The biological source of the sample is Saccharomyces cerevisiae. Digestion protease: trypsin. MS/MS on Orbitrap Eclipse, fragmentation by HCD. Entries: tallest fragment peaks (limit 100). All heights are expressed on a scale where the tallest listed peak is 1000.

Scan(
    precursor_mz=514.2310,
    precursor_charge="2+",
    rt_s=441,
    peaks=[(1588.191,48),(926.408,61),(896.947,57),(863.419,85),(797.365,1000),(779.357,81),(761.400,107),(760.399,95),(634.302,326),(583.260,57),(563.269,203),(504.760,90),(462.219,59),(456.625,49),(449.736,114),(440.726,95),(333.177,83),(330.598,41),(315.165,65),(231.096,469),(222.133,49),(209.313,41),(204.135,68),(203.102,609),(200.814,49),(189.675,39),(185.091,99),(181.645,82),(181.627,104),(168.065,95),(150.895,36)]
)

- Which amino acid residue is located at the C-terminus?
  Lysine, K.

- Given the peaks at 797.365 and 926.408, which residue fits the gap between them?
  Between the peaks lies a gap of 129.043, matching glutamate (E), for which the residue mass is 129.043.

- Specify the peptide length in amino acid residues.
  9 residues.

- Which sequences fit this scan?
  #1 TEYATEEGK - 99%

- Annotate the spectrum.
  - 797.365: y7
- 203.102: a2
- 231.096: b2
- 634.302: y6
- 563.269: y5
- 333.177: y3
- 779.357: y7-H2O
- 204.135: y2
- 315.165: y3-H2O
- 926.408: y8
- 462.219: y4